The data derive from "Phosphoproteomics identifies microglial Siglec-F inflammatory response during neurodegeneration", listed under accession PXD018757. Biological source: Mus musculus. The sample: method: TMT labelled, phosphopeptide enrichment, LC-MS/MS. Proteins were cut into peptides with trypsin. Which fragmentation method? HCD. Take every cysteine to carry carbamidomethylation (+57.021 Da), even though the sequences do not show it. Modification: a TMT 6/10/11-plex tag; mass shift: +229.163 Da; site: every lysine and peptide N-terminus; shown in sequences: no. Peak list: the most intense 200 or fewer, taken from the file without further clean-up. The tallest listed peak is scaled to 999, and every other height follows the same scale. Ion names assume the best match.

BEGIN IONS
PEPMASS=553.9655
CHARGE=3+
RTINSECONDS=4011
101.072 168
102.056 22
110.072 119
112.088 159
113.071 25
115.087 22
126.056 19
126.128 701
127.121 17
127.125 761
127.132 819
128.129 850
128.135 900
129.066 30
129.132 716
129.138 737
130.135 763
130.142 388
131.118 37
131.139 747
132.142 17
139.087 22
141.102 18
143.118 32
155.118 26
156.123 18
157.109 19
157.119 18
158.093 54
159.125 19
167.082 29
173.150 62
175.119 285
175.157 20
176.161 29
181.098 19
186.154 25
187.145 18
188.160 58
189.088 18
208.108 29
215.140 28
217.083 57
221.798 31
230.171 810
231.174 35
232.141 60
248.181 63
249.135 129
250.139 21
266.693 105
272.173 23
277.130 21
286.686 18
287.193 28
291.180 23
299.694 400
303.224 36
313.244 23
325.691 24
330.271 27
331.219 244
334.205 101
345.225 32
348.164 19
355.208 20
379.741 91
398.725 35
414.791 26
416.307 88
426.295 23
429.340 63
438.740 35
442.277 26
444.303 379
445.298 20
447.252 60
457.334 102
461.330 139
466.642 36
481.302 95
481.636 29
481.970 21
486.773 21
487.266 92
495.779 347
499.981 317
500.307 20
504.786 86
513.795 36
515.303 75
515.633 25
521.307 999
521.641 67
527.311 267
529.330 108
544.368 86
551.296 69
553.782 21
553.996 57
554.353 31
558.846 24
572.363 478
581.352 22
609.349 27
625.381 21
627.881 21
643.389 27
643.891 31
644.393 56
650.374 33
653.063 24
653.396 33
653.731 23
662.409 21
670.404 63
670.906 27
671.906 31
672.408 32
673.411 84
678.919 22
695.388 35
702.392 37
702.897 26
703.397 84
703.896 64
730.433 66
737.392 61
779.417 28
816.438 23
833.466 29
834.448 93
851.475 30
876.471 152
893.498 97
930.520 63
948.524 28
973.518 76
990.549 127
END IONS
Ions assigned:
175.119 → y1 +R
232.141 → y2 +G
345.225 → y3 +L
299.694 → y5++ +PR
331.219 → b1 +T
444.303 → b2 +L
572.363 → b3 +Q
157.109 → y1-H2O
158.093 → y1-NH3
581.352 → y5-NH3
291.180 → y5-NH3++
334.205 → y6-H3PO4++
398.725 → y7-H3PO4++
893.498 → y8-H3PO4
447.252 → y8-H3PO4++
990.549 → y9-H3PO4
495.779 → y9-H3PO4++
426.295 → b2-H2O
609.349 → b9-H3PO4++
303.224 → a1
416.307 → a2
544.368 → a3
521.307 → prec-H3PO4+++
101.072 → immonium Q
102.056 → immonium E
112.088 → immonium R-NH3
230.171 → cleaved tag
126.128 → reporter ion
127.121 → reporter ion
127.125 → reporter ion
127.132 → reporter ion
128.129 → reporter ion
128.135 → reporter ion
129.132 → reporter ion
129.138 → reporter ion
130.135 → reporter ion
130.142 → reporter ion
131.139 → reporter ion
132.142 → reporter ion isotope
231.174 → cleaved tag isotope
521.641 → prec-H3PO4+++ isotope
Best candidate: TLQPPES(+79.97)PRLGR (0.99)
Mass error: +2.3 ppm
Intensity explained: 73%
Protein's organism: Mus musculus
Observed mass: 1658.875 Da
Residues the ladder does not order: P4-S7, P8-R9